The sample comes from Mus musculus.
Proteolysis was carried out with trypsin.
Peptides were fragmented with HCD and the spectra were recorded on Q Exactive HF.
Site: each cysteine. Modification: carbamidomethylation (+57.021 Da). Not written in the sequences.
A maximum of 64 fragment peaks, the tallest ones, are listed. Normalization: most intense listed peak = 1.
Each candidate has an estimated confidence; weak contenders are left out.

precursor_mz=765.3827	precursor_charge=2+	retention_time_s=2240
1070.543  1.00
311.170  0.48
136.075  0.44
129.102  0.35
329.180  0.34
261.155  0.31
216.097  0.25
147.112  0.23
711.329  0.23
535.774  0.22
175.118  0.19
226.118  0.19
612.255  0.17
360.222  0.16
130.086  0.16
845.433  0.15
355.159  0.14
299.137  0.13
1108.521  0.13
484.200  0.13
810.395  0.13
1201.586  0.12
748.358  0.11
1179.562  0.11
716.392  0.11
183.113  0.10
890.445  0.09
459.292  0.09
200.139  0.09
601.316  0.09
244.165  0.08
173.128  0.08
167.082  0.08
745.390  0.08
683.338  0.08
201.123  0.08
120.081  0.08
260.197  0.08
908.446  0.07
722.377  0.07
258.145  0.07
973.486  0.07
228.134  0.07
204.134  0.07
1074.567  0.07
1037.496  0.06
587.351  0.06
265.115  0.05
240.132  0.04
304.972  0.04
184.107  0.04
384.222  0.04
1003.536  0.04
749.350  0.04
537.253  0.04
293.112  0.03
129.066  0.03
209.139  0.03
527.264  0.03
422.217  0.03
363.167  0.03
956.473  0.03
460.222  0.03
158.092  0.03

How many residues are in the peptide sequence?
14 amino acid residues.

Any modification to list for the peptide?
No reportable modification.

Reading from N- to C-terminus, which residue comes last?
That is lysine (K).

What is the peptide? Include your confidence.
LSQMPQEEQVVGGK
Conf.: 0.99

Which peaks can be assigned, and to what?
129.102 y1-H2O
130.086 y1-NH3
147.112 y1
173.128 a2
183.113 b2-H2O
200.139 int(QV-CO)
201.123 b2
204.134 y2
216.097 int(SQ)
226.118 int(PQ)
228.134 int(QV)
261.155 y3
311.170 b3-H2O
329.180 b3
355.159 int(PQE)
360.222 y4
384.222 int(QVVG)
459.292 y5
460.222 b4
484.200 int(PQEE)
527.264 y10-NH3²⁺
535.774 y10²⁺
587.351 y6
711.329 int(PQEEQV)
716.392 y7
845.433 y8
956.473 y9-NH3
973.486 y9
1070.543 y10
1201.586 y11

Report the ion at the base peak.
The peak at m/z 1070.543 is y10: the last 10 residues (PQEEQVVGGK), charge 1+.